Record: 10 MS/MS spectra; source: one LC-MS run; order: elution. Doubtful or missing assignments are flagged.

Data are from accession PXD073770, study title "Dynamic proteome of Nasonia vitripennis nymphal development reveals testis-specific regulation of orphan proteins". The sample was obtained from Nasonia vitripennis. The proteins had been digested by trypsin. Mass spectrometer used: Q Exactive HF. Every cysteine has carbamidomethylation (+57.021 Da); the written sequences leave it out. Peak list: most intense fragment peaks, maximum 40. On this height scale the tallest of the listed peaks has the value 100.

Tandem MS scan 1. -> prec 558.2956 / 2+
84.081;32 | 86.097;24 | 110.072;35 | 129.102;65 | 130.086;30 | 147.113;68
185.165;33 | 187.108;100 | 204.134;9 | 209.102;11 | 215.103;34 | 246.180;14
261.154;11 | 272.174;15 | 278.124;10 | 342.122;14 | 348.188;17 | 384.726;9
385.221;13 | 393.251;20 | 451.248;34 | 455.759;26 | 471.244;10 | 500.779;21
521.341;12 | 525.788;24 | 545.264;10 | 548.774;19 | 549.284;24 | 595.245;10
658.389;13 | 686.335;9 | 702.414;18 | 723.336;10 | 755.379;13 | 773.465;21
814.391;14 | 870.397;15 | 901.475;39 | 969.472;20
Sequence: DVDQHKFVK (prob. 0.99)
Error: -0.4 ppm
Source protein: 40S ribosomal protein S19a (100113728, A0A7M7G3M2)
Taxon: Nasonia vitripennis
Peak annotations: imm(K-NH3) = 84.081, imm(H) = 110.072, y1-H2O = 129.102, y1-NH3 = 130.086, y1 = 147.113, a2 = 187.108, b2 = 215.103, y2 = 246.180, y6-NH3²⁺ = 385.221, y3 = 393.251, y7²⁺ = 451.248, y8²⁺ = 500.779, y4 = 521.341, precursor-H2O²⁺ = 549.284, b5 = 595.245, y5 = 658.389, b6 = 723.336, b7 = 870.397, y7 = 901.475, b8 = 969.472

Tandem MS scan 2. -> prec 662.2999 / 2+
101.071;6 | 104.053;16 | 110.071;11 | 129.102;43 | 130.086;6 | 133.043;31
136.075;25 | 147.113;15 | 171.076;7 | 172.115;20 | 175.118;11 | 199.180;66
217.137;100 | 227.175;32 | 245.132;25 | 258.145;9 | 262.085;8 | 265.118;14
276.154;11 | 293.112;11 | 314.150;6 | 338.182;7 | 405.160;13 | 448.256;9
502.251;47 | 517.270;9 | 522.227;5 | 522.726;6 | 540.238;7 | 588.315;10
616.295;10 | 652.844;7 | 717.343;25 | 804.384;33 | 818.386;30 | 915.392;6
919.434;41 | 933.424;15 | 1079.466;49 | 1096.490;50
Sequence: MLCTTTNPEEK (prob. 0.99)
Error: +0.5 ppm
Source protein: GMP synthase (glutamine-hydrolyzing) (A0A7M7QSJ6)
Taxon: Nasonia vitripennis
Peak annotations: imm(M) = 104.053, y1-H2O = 129.102, y1-NH3 = 130.086, imm(C(cam)) = 133.043, y1 = 147.113, a2 = 217.137, b2 = 245.132, y2-H2O = 258.145, internal CT = 262.085, y2 = 276.154, b3 = 405.160, y4 = 502.251, y9²⁺ = 540.238, y5 = 616.295, y6 = 717.343, y7 = 818.386, y8 = 919.434, y9 = 1079.466

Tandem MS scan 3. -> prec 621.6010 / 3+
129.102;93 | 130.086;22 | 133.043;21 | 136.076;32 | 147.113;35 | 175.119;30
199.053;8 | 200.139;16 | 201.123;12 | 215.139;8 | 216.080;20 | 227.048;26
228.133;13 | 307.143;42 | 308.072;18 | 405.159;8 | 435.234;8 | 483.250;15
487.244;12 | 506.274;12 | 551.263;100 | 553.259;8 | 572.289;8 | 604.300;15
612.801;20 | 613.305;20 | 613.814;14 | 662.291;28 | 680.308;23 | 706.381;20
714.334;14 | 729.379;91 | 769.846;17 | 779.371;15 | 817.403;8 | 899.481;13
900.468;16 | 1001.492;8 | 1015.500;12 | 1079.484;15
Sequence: CM(ox)QGYKGENVEPFCK (prob. 0.99)
Error: +0.8 ppm
Source protein: Kielin/chordin-like protein (A0A7M7LIV6)
Taxon: Nasonia vitripennis
Peak annotations: y1-H2O = 129.102, y1-NH3 = 130.086, a1 = 133.043, imm(Y) = 136.076, y1 = 147.113, y2 = 307.143, b2 = 308.072, internal PFC = 405.159, y4 = 551.263, y5-H2O = 662.291, y5 = 680.308, y12²⁺ = 714.334, y13-NH3²⁺ = 769.846, y6 = 779.371, y9 = 1079.484

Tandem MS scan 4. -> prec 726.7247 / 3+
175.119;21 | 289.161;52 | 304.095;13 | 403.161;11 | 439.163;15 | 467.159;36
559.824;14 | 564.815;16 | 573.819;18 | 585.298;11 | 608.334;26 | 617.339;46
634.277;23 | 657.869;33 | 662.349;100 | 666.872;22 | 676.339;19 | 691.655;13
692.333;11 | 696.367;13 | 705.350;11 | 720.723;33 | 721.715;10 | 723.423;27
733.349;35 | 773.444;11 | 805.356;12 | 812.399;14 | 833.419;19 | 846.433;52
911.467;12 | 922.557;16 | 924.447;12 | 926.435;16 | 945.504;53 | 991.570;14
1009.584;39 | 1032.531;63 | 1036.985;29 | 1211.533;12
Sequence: VRLVASGPAASHSVIVTEDNR (prob. 0.90)
Error: -1.4 ppm
Source protein: Protein RCC2 homolog (100119107, A0A7M7QRQ6)
Taxon: Nasonia vitripennis
Peak annotations: y1 = 175.119, y2 = 289.161, b12-H2O²⁺ = 564.815, b12²⁺ = 573.819, y10²⁺ = 585.298, b13-H2O²⁺ = 608.334, b13²⁺ = 617.339, y5 = 634.277, b14-H2O²⁺ = 657.869, b14²⁺ = 666.872, precursor-H2O³⁺ = 720.723, b15²⁺ = 723.423, y6 = 733.349, y7 = 846.433, b10 = 922.557, y8 = 945.504, b11-H2O = 991.570, b11 = 1009.584, y9 = 1032.531

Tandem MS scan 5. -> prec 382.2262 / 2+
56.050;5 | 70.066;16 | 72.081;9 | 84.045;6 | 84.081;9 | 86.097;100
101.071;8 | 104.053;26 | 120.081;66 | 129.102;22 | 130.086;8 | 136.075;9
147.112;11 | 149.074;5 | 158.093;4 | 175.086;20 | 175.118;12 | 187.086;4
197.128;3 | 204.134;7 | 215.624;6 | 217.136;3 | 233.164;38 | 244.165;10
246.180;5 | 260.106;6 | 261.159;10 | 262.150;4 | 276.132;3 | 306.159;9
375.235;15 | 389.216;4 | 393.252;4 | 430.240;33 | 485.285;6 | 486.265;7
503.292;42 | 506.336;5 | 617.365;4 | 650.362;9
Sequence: IFAVTGR (prob. 0.90)
Error: -1.3 ppm
Source protein: Protein-lysine N-methyltransferase SMYD4 (A0A7M7LUJ6)
Taxon: Nasonia vitripennis
Peak annotations: imm(V) = 72.081, imm(L/I) = 86.097, imm(F) = 120.081, y1-NH3 = 158.093, y1 = 175.118, a2 = 233.164, b2 = 261.159, y5-H2O = 485.285, y5-NH3 = 486.265, y5 = 503.292, y6 = 650.362

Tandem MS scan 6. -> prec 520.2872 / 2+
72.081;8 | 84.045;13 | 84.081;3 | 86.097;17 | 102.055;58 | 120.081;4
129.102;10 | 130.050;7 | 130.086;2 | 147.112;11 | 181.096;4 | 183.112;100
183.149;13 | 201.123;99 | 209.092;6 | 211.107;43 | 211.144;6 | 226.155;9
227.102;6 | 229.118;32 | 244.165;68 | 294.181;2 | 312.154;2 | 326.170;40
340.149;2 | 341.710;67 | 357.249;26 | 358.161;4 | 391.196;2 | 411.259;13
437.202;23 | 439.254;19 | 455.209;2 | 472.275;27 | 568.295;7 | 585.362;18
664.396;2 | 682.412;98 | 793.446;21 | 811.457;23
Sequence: EVEPLDLPK (prob. 0.99)
Error: +0.1 ppm
Source protein: Beta-ureidopropionase (100114526, A0A7M7G229)
Taxon: Nasonia vitripennis
Peak annotations: imm(V) = 72.081, imm(E-H2O) = 84.045, imm(K-NH3) = 84.081, imm(L/I) = 86.097, a1 = 102.055, y1-H2O = 129.102, y1-NH3 = 130.086, y1 = 147.112, internal PL-CO = 183.149, a2 = 201.123, internal EP-H2O = 209.092, b2-H2O = 211.107, internal PL = 211.144, y2-H2O = 226.155, internal EP = 227.102, b2 = 229.118, y2 = 244.165, internal VEP = 326.170, b3-H2O = 340.149, y6²⁺ = 341.710, y3 = 357.249, b3 = 358.161, b4-H2O = 437.202, internal VEPL = 439.254, b4 = 455.209, y4 = 472.275, b5 = 568.295, y5 = 585.362, y6-H2O = 664.396, y6 = 682.412, y7-H2O = 793.446, y7 = 811.457

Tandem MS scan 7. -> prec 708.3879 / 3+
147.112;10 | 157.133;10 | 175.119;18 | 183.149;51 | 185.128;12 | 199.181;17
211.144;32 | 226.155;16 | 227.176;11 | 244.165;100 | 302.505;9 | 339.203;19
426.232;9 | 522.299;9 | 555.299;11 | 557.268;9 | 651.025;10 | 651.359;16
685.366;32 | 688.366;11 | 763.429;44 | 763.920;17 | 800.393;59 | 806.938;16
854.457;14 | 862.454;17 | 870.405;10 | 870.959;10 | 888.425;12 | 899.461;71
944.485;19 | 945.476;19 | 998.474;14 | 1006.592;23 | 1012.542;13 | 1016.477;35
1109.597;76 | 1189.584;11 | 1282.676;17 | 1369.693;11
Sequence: ATPLQSPGVEHPPVLQLDPK (prob. 0.90)
Error: -0.2 ppm
Peak annotations: y1 = 147.112, y2-H2O = 226.155, y2 = 244.165, internal PLQ = 339.203, internal PLQS = 426.232, y18³⁺ = 651.025, y18³⁺ iso1 = 651.359, y15²⁺ = 806.938, y16-NH3²⁺ = 862.454, y16²⁺ = 870.959, y9 = 1006.592
Likely also present: LASYHSQTQPLVDYYALR/3 at m/z 709.03, with y1 = 175.119, b2 = 185.128, y4 = 522.299, y5 = 685.366, y6 = 800.393, b8 = 888.425, y7 = 899.461, y8 = 1012.542, b9 = 1016.477, y9 = 1109.597

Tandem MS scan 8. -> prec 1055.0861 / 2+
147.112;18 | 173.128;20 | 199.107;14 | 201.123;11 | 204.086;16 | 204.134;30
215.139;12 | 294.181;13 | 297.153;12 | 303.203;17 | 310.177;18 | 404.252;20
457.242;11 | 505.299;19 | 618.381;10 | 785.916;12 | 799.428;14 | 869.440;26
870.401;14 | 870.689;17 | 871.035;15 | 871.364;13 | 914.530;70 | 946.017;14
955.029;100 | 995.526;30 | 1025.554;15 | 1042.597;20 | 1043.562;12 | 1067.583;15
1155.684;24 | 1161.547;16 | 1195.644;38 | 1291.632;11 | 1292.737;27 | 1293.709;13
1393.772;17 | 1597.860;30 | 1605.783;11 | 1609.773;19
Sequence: SIPTLGFTHLQPAQLTTVGK (prob. 0.99)
Error: -2.5 ppm
Source protein: Adenylosuccinate lyase (100124133, A0A7M7LMV5)
Taxon: Nasonia vitripennis
Peak annotations: y1 = 147.112, a2 = 173.128, internal PT = 199.107, b2 = 201.123, y2 = 204.134, internal TL = 215.139, internal QPA = 297.153, y3 = 303.203, y4 = 404.252, y5 = 505.299, y6 = 618.381, y15²⁺ = 799.428, y9 = 914.530, y18-H2O²⁺ = 946.017, y18²⁺ = 955.029, y10-NH3 = 1025.554, y10 = 1042.597, b10 = 1067.583, y11 = 1155.684, b11 = 1195.644, y12 = 1292.737, y13 = 1393.772, y15 = 1597.860

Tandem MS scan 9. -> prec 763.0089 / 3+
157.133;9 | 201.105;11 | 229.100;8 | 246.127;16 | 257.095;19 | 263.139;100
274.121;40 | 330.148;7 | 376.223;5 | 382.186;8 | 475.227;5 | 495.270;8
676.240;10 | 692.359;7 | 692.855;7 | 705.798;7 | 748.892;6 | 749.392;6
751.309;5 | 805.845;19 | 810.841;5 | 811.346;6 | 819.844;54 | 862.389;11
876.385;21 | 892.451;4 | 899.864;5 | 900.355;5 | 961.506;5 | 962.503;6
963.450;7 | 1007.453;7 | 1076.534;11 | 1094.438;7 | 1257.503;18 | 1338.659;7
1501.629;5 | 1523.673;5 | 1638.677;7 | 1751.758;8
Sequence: ICPMTGCEPSPHYPFHIPF (prob. 0.60)
Peak annotations: a2 = 246.127, y2 = 263.139, b2 = 274.121, internal PMT = 330.148, y3 = 376.223, internal PFH = 382.186, y4-H2O = 495.270, internal PMTGCE = 676.240, y17²⁺ = 1007.453, y11 = 1338.659

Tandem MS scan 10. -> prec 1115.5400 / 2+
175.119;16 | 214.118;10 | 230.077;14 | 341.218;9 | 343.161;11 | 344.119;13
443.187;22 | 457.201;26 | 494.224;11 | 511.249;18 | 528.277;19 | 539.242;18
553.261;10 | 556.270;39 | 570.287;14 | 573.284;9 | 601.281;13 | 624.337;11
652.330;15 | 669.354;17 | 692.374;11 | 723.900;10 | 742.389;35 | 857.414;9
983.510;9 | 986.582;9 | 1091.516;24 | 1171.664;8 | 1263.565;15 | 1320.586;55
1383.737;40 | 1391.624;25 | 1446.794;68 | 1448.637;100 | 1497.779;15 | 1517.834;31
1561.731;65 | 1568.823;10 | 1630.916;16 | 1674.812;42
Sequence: VNDNIILGAGGDYADYQYLR (prob. 0.99)
Error: -2.1 ppm
Source protein: Proteasome subunit beta (100116961, A0A7M7G353)
Taxon: Nasonia vitripennis
Peak annotations: y1 = 175.119, b2 = 214.118, internal ND = 230.077, internal NII = 341.218, internal DNI = 343.161, internal NDN = 344.119, b4 = 443.187, internal NDNI = 457.201, a5 = 528.277, b5-NH3 = 539.242, b5 = 556.270, b6-NH3 = 652.330, b6 = 669.354, y5 = 742.389, y6 = 857.414, y8 = 1091.516, y10 = 1263.565, y11 = 1320.586, y12 = 1391.624, y13 = 1448.637, y14 = 1561.731, y15 = 1674.812